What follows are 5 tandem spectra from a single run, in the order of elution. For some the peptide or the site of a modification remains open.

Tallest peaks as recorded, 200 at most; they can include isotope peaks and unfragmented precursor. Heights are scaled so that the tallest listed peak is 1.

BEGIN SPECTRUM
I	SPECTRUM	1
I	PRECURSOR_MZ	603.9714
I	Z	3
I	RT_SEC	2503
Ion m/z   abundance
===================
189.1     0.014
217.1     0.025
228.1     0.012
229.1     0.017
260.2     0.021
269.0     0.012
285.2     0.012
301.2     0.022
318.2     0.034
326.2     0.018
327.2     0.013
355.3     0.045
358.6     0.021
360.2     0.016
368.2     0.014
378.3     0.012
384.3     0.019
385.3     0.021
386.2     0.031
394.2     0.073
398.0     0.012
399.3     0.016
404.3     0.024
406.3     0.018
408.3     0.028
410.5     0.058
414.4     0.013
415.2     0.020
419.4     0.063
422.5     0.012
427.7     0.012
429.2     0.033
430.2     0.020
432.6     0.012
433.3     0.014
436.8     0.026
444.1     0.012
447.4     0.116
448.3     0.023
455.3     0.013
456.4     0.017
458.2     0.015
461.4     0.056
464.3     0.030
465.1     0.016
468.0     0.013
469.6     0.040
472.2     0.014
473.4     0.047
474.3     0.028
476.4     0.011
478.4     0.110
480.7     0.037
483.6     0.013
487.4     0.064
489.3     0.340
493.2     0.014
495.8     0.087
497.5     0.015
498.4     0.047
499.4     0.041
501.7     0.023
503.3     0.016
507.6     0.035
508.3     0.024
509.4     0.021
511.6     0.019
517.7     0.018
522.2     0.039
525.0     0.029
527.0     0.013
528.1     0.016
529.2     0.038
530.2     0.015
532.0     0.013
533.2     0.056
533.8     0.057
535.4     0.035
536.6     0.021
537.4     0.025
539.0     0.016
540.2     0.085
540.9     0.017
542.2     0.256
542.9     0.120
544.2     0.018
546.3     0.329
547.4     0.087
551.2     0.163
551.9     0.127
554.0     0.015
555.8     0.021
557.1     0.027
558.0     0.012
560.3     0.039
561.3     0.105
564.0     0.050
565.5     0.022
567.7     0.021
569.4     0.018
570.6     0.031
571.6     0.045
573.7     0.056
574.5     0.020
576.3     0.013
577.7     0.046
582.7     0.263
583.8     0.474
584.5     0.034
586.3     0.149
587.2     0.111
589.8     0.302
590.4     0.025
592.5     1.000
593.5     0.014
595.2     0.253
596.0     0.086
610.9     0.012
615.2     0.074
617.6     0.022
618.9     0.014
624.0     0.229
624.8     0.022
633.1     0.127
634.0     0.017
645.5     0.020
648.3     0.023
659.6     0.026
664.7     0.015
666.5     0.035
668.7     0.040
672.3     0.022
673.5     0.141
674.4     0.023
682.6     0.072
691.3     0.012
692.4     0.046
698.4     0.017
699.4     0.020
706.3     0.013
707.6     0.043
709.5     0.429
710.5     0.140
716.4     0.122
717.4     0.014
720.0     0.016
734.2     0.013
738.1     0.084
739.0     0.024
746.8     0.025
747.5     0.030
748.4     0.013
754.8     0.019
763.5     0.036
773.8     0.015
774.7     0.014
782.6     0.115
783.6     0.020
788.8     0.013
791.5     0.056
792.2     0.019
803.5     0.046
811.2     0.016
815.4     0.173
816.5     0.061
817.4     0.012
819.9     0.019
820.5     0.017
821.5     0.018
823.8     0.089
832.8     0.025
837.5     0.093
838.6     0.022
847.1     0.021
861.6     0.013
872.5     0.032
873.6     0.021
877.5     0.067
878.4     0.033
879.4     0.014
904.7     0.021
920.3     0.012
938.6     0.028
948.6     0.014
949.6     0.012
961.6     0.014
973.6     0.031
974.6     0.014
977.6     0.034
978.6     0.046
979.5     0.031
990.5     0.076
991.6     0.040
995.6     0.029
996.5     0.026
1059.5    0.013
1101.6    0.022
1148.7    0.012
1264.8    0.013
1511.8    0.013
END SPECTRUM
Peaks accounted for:
m/z 318.2: y2 +K(carb)K
m/z 447.4: y3 +E
m/z 546.3: y4 +V
m/z 709.5: y5 +Y
m/z 837.5: y6 +Q
m/z 938.6: y7 +T
m/z 995.6: y8 +G
m/z 498.4: y8++
m/z 791.5: y13++
m/z 716.4: b6
m/z 815.4: b7 +V
m/z 408.3: b7++
m/z 872.5: b8 +G
m/z 436.8: b8++
m/z 973.6: b9 +T
m/z 487.4: b9++
m/z 1101.6: b10 +Q
m/z 551.2: b10++
m/z 633.1: b11++ +Y
m/z 746.8: b13++ +VE
m/z 692.4: y5-NH3
m/z 782.6: y13-H2O++
m/z 478.4: b9-H2O++
m/z 542.2: b10-H2O++
m/z 624.0: b11-H2O++
m/z 673.5: b12-H2O++
m/z 738.1: b13-H2O++
m/z 489.3: y8-H2O++ or y12+++
m/z 823.8: b14-H2O++ or b14-NH3++
m/z 448.3: y3 M+1
m/z 547.4: y4 M+1
m/z 710.5: y5 M+1
m/z 717.4: b6 M+1
m/z 816.5: b7 M+1
m/z 838.6: y6 M+1
m/z 873.6: b8 M+1
m/z 974.6: b9 M+1
Best match: VEDRDTVGTQYVEK(carb)K, probable

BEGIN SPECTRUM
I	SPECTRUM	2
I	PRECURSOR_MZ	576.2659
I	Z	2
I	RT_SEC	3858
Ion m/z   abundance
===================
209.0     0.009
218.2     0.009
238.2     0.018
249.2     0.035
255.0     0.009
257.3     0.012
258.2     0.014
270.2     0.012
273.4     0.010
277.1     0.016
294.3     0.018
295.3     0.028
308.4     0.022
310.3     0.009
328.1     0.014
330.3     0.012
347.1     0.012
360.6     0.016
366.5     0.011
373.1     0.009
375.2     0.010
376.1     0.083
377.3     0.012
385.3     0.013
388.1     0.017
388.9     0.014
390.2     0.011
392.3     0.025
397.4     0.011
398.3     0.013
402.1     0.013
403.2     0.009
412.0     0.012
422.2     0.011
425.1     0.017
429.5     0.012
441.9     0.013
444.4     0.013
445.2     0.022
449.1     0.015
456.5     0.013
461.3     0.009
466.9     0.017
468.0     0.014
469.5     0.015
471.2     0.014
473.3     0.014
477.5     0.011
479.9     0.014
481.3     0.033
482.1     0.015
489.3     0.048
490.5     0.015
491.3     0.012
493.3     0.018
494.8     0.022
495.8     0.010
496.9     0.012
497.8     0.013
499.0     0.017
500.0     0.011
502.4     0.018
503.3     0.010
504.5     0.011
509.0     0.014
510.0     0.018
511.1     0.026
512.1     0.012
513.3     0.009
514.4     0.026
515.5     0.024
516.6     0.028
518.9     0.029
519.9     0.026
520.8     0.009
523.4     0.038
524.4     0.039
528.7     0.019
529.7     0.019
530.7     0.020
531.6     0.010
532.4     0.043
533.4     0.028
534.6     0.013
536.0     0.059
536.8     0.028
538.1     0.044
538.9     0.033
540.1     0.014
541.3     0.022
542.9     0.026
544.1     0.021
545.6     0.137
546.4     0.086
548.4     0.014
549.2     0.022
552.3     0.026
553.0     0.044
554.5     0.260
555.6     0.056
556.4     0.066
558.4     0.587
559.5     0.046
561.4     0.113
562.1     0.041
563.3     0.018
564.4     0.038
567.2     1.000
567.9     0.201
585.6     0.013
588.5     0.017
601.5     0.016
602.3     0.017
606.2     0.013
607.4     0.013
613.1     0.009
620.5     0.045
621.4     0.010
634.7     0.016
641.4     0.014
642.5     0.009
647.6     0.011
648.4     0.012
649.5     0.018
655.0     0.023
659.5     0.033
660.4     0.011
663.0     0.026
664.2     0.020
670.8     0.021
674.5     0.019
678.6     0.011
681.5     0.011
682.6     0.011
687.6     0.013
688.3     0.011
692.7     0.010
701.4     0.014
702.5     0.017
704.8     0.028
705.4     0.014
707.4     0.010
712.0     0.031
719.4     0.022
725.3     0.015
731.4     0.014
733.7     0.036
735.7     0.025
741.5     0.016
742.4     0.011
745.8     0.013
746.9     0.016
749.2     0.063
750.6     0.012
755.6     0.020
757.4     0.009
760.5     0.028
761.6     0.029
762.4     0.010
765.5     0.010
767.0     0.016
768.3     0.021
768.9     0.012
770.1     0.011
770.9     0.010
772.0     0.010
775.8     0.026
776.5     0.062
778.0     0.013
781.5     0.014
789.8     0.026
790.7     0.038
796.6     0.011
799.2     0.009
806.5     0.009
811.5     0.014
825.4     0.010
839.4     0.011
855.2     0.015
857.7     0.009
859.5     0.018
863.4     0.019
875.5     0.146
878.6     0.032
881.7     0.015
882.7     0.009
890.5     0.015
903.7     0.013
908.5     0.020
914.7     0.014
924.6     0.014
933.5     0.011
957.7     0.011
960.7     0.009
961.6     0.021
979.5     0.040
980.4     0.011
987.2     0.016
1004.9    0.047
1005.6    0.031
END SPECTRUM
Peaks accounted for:
m/z 376.1: y4
m/z 489.3: y5 +I
m/z 620.5: y6 +M
m/z 878.6: y8 +EE
m/z 979.5: y9 +T
m/z 776.5: b6
m/z 514.4: b4-H2O
m/z 567.2: prec-H2O++
m/z 377.3: y4 M+1
m/z 490.5: y5 M+1
m/z 621.4: y6 M+1
m/z 980.4: y9 M+1
Best match: (carb)-ETEEMISAAK, likely

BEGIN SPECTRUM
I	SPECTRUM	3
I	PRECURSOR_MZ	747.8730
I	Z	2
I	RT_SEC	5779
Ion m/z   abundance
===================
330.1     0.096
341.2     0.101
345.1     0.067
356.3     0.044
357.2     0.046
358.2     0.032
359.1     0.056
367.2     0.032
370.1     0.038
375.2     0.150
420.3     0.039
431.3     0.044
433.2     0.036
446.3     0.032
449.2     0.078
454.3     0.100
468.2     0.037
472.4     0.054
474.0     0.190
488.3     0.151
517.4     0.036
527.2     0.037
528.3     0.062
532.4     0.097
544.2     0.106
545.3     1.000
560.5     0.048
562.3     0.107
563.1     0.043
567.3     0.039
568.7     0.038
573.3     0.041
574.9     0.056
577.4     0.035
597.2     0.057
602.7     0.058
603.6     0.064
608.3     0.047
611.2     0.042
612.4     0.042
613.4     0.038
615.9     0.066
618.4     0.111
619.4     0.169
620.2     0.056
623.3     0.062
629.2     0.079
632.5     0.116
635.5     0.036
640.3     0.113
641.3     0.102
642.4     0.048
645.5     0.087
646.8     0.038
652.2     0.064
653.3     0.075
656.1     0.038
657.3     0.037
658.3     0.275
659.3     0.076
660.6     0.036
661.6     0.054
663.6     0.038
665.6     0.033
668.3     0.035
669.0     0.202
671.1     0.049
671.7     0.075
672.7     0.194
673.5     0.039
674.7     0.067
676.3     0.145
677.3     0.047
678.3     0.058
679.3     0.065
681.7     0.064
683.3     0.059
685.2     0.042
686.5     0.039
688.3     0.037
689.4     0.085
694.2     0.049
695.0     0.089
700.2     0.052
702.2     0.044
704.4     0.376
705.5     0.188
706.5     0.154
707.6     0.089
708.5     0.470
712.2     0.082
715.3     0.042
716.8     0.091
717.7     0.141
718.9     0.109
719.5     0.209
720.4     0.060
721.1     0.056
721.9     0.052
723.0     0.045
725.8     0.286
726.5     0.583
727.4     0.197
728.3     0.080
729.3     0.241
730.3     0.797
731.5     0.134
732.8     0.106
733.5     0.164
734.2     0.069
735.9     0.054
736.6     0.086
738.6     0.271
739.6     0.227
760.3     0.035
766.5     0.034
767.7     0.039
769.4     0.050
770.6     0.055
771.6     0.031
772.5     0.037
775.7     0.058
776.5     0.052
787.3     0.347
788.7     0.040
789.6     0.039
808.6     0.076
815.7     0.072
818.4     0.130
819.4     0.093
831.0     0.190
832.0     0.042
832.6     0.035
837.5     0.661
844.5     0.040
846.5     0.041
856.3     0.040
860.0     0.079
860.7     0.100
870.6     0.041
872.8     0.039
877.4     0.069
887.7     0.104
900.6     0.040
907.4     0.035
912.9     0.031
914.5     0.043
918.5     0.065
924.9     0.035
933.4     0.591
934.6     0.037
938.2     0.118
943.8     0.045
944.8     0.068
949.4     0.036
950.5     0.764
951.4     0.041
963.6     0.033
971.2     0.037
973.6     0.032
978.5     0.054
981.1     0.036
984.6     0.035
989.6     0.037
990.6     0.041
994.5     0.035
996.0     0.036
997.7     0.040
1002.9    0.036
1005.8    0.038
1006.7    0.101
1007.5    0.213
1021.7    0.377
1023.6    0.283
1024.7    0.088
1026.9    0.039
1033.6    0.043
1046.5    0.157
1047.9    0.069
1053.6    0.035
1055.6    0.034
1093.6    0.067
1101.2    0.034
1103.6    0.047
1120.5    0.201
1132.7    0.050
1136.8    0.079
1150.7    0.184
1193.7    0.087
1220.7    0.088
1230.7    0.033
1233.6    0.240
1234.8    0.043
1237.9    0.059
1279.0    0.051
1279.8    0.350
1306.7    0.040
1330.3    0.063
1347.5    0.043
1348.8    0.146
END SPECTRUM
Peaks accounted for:
m/z 375.2: y3 +IDK
m/z 488.3: y4 +L
m/z 708.5: y6 +YG
m/z 837.5: y7 +E
m/z 950.5: y8 +L
m/z 1021.7: y9 +A
m/z 1150.7: y10 +E
m/z 1279.8: y11 +E
m/z 345.1: b3 +(cam)-SAE
m/z 658.3: b6 +EAL
m/z 787.3: b7 +E
m/z 1007.5: b9 +YG
m/z 1120.5: b10 +L
m/z 1233.6: b11 +I
m/z 1348.8: b12 +D
m/z 446.3: a4
m/z 545.3: b5 or y5
m/z 640.3: b6-H2O or y11++
m/z 659.3: b6 M+1
m/z 951.4: y8 M+1
m/z 1234.8: b11 M+1
Best match: (cam)-SAEEALEYGLIDK, likely

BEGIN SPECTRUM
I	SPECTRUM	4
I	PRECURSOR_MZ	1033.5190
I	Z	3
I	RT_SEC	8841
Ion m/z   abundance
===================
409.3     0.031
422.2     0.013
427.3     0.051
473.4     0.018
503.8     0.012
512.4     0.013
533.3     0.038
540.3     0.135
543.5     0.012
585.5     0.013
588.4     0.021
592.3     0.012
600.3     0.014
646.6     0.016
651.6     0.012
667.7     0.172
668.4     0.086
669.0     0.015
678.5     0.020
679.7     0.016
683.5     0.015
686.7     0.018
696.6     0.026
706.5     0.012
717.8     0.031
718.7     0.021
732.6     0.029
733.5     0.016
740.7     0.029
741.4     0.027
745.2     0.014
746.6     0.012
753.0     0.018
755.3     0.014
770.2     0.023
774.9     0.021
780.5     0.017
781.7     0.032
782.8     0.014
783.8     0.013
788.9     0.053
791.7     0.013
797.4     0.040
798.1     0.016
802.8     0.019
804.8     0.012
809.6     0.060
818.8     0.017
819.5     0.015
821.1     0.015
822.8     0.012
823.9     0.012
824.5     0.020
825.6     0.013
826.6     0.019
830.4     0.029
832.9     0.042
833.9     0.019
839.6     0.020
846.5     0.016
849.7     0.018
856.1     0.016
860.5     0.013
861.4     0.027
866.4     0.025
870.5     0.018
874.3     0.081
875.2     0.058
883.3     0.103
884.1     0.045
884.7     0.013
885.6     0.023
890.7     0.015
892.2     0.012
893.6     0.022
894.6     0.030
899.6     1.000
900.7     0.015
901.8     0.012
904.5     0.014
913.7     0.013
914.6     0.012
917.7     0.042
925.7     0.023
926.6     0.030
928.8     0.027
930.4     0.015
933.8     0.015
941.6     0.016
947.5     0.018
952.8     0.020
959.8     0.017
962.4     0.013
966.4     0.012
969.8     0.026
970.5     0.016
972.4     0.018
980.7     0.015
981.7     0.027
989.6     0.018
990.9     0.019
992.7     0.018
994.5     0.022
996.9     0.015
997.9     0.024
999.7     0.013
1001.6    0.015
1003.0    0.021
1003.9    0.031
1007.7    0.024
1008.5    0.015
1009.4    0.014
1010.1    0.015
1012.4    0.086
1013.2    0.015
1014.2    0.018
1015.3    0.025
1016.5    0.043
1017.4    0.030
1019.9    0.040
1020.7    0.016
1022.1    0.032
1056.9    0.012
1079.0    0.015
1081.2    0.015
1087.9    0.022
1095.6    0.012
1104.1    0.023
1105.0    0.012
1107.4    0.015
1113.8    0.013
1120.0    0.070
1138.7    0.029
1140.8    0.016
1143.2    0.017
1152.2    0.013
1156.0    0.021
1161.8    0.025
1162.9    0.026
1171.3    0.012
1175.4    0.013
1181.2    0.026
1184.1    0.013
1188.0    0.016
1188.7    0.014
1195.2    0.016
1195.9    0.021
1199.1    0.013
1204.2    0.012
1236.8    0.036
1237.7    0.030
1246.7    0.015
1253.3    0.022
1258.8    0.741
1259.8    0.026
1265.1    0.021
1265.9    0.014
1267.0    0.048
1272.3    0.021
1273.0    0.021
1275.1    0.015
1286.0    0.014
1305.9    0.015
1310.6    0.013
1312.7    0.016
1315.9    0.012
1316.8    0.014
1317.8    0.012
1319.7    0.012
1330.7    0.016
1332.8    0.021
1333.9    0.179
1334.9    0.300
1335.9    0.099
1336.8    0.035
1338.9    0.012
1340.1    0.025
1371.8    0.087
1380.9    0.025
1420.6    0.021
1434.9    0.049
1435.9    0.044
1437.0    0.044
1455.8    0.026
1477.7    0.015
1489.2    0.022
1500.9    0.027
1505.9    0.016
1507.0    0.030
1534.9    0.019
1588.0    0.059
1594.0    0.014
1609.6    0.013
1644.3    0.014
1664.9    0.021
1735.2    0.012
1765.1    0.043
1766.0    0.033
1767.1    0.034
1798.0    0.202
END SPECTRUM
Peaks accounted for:
m/z 797.4: y6
m/z 1236.8: y11
m/z 1333.9: y12 +P
m/z 667.7: y12++
m/z 717.8: y13++ +T
m/z 1332.8: b11
m/z 883.3: b15++ or y16++
m/z 1237.7: y11 M+1
Best match: EGRYNLC(cam)PDVQFLATPPVDGAFVQYIK via the M+1 peak, unlikely; EGRYNLC(cam)PDVQ(deam)FLATPPVDGAFVQYIK, unlikely

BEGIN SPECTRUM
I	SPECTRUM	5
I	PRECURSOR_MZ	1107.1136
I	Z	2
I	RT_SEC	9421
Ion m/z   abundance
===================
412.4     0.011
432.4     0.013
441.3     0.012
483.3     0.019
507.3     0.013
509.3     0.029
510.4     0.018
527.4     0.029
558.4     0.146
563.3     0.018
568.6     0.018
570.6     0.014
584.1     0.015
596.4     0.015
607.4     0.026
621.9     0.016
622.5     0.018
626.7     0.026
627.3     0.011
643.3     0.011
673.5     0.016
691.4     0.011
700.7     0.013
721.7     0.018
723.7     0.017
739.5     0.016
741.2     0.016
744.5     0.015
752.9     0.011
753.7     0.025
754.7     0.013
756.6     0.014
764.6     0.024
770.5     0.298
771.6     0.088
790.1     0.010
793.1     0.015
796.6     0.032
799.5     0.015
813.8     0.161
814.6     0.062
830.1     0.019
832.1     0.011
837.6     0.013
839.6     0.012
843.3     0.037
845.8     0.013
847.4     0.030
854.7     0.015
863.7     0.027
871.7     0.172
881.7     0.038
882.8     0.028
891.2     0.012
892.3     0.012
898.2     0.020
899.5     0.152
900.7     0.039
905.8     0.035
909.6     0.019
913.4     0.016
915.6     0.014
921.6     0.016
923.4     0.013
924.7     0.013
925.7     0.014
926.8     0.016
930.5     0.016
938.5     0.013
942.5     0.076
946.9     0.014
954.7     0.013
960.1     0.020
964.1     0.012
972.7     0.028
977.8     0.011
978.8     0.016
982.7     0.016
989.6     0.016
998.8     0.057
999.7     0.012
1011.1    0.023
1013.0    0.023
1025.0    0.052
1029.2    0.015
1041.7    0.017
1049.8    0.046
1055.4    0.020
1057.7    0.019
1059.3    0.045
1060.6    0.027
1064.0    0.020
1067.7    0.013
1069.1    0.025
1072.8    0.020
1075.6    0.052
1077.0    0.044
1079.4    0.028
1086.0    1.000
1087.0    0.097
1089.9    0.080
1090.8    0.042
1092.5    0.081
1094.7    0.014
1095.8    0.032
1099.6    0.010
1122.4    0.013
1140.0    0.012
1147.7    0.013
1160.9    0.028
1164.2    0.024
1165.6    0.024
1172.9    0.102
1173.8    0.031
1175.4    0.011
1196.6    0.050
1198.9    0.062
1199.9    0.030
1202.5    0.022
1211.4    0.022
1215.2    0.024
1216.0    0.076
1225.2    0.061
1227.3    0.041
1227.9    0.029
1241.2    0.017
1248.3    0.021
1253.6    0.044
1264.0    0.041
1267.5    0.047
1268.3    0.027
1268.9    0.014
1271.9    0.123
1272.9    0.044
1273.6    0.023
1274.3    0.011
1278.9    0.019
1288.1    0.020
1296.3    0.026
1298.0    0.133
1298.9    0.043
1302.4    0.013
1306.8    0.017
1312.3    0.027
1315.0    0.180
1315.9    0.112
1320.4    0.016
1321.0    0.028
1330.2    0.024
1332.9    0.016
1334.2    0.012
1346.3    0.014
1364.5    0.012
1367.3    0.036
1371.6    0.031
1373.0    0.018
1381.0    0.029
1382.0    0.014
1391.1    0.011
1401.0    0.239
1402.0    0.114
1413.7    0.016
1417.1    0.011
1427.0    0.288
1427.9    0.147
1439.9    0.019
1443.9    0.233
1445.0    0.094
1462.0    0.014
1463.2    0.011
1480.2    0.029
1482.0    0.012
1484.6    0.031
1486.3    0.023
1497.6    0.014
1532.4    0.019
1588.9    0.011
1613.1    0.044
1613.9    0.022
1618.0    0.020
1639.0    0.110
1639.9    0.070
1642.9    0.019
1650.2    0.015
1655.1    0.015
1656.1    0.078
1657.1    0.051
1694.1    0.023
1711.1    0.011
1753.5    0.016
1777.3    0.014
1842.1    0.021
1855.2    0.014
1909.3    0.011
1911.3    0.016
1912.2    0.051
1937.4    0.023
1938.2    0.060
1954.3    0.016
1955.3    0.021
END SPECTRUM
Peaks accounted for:
m/z 558.4: y5
m/z 770.5: y7 +PD
m/z 899.5: y8 +E
m/z 998.8: y9 +V
m/z 1381.0: y12 +RIL
m/z 1480.2: y13 +V
m/z 871.7: y15++ +DF
m/z 1216.0: b10
m/z 1315.0: b11 +V
m/z 1443.9: b12 +E
m/z 1656.1: b14 +PD
m/z 1938.2: y17-H2O
m/z 972.7: b8-NH3
m/z 1198.9: b10-NH3
m/z 1298.0: b11-NH3
m/z 1427.0: b12-NH3
m/z 1639.0: b14-NH3
m/z 771.6: y7 M+1
m/z 900.7: y8 M+1
m/z 999.7: y9 M+1
m/z 1199.9: b10-NH3 M+1
m/z 1298.9: b11-NH3 M+1
m/z 1315.9: b11 M+1
m/z 1382.0: y12 M+1
m/z 1427.9: b12-NH3 M+1
m/z 1445.0: b12 M+1
m/z 1639.9: b14-NH3 M+1
m/z 1657.1: b14 M+1
Best match: (carb)-LTVDDFVRILVEPDNALLK, probable

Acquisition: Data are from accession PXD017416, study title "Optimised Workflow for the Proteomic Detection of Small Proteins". The sample was obtained from Bacillus subtilis subsp. subtilis str. 168. Experimental condition: strain: 168 trp+; material: cells; extract: Lys-C digest; method: LTQ Orbitrap Elite, CID. Which fragmentation method? CID. Fragment m/z values are accurate only to about 0.5.